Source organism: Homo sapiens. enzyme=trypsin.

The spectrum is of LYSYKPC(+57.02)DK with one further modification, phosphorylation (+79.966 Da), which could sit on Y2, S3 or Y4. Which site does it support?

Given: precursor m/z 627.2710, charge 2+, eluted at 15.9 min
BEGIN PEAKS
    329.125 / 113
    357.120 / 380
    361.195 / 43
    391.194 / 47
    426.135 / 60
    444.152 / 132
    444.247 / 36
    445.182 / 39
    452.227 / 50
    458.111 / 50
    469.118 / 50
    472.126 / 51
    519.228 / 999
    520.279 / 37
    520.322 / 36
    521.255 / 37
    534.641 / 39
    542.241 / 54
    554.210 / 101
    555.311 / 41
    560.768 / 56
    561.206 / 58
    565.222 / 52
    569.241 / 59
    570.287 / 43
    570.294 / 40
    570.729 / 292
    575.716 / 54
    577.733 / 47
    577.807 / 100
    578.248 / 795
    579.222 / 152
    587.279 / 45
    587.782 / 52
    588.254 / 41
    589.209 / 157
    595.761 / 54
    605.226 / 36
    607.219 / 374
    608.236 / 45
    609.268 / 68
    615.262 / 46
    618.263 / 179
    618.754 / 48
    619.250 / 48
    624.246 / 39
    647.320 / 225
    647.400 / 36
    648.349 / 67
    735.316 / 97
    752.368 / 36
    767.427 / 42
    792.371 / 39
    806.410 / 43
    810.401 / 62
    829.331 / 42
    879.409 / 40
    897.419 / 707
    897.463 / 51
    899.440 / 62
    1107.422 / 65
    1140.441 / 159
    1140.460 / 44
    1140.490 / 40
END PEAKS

Looking at b2 at 357.120 and y7 at 897.419, the match is with Y2, not with S3. For b2 at 357.120, b3 at 444.152 and y7 at 897.419, Y2 gives a match and placement on Y4 gives none. So it is Y2: LY(+79.97)SYKPC(+57.02)DK.

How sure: almost certain, 99%
Assigned peaks: 329.125 a2 | 357.120 b2 | 426.135 b3-H2O | 444.152 b3 | 519.228 y4 | 554.210 b8²⁺ | 570.729 y8²⁺ | 579.222 a4 | 589.209 b4-H2O | 607.219 b4 | 618.263 prec-H2O²⁺ | 618.754 prec-NH3²⁺ | 619.250 prec-NH3²⁺+i | 647.320 y5 | 735.316 b5 | 792.371 y6-H2O | 879.409 y7-H2O | 897.419 y7 | 1107.422 b8 | 1140.441 y8